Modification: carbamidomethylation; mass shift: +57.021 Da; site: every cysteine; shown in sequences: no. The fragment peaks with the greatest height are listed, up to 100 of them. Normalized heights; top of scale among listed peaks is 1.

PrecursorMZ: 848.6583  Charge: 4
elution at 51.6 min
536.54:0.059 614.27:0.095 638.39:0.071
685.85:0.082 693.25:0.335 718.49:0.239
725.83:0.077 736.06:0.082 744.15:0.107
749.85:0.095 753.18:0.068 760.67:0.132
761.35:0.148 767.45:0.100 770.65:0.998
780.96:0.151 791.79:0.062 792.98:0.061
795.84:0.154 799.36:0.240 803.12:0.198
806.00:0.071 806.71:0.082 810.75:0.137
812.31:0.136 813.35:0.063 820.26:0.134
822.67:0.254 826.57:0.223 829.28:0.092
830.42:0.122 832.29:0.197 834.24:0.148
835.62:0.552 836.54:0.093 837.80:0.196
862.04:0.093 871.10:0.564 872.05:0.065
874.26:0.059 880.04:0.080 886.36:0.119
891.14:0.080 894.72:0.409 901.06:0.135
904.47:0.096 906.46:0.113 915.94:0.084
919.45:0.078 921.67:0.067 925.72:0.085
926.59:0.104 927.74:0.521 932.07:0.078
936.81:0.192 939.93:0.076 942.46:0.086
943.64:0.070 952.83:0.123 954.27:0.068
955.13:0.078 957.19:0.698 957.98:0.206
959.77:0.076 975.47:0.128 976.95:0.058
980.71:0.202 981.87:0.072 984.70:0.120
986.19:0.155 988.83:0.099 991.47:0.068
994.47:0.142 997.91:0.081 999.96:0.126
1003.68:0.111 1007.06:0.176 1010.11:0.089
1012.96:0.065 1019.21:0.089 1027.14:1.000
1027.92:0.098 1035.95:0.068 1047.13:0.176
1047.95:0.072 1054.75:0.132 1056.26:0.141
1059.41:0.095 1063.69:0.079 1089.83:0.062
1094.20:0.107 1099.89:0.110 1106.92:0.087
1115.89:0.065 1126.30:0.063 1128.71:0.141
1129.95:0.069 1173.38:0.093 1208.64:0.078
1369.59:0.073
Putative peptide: CCAEGDPPACYGTVLAEFQPLVEEPKNLVK 90%
Modified residues: only the fixed ones; Theoretical neutral mass: 3390.5934 Da; Precursor error: +3.1 ppm; Matched intensity: 18%; Bonds covered: 7 of 29; Taxon: Rattus norvegicus; Neutral mass: 3390.604 Da; Order not fixed by the main ion series: C1-D6, P7-Y11, G12-V14, Q19-K30
Peak annotations:
835.62 → y14^2
871.10 → y15^2 +A
927.74 → y16^2 +L
1056.26 → y19^2 +GTV
693.25 → b6
826.57 → b15^2
926.59 → b17^2 +AE
999.96 → b18^2 +F
862.04 → b16^2 or y15-18^2

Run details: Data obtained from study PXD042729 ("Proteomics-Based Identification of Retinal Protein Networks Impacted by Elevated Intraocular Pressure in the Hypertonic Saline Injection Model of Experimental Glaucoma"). Sample from Rattus norvegicus. The study asks how elevated intraocular pressure changes the retina proteome in a rat model of glaucoma. Ocular hypertension was induced in male retired breeder Brown Norway rats by hypertonic saline injection into an episcleral vein, and retinae were collected three weeks later. These were compared with normotensive control retinae by label-free shotgun proteomics, with selected proteins verified by targeted PRM. Experimental condition: strain: Brown Norway; material: retina; health: ocular hypertension; treatment: hypertonic saline episcleral vein injection; time: 3 weeks after ocular hypertension. Digestion of the proteins employed trypsin. Acquisition was done on LTQ Orbitrap Velos. Fragment masses are of low resolution, good to about 0.5 m/z.